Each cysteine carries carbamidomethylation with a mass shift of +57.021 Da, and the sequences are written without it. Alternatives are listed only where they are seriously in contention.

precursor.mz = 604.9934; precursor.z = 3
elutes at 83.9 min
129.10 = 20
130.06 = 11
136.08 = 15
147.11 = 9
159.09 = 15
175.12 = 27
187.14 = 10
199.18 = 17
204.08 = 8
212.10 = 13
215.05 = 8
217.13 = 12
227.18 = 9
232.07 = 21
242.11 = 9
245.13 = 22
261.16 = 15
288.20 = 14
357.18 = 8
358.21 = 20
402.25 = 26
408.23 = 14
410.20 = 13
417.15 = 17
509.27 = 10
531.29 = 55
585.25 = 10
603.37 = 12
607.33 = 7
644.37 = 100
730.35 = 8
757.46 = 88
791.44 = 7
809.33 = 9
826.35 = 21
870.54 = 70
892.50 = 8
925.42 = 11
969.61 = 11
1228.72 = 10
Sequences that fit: {"ACANPATGTVILLENLR": 0.99}
Modified residues: only the fixed ones | Elemental formula: C77H133N23O25S | Calculated mass: 1811.9564 Da | Intensity explained: 69% | Backbone bonds with an ion: 11 of 16 | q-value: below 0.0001 | Precursor neutral mass: 1811.958 Da | Residues the ladder does not order: A1-C2, A3-N4, P5-A6, T7-T9
Fragment ions:
129.10 = 20 <?>
130.06 = 11 <?>
136.08 = 15 <?>
147.11 = 9 <?>
159.09 = 15 <?>
175.12 = 27 <y1>
187.14 = 10 <?>
199.18 = 17 <internal IL-CO>
204.08 = 8 <a2>
212.10 = 13 <internal NP>
215.05 = 8 <?>
217.13 = 12 <?>
227.18 = 9 <internal IL>
232.07 = 21 <b2>
242.11 = 9 <?>
245.13 = 22 <?>
261.16 = 15 <?>
288.20 = 14 <y2>
357.18 = 8 <internal LEN>
358.21 = 20 <?>
402.25 = 26 <y3>
408.23 = 14 <?>
410.20 = 13 <?>
417.15 = 17 <b4>
509.27 = 10 <?>
531.29 = 55 <y4>
585.25 = 10 <b6>
603.37 = 12 <?>
607.33 = 7 <?>
644.37 = 100 <y5>
730.35 = 8 <?>
757.46 = 88 <y6>
791.44 = 7 <y15^2+>
809.33 = 9 <?>
826.35 = 21 <b9-H2O>
870.54 = 70 <y7>
892.50 = 8 <?>
925.42 = 11 <b10-H2O>
969.61 = 11 <y8>
1228.72 = 10 <y11>

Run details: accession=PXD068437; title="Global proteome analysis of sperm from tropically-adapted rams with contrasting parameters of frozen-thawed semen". The sample material stems from Ovis aries. enzyme=trypsin. Instrument: Q Exactive Plus.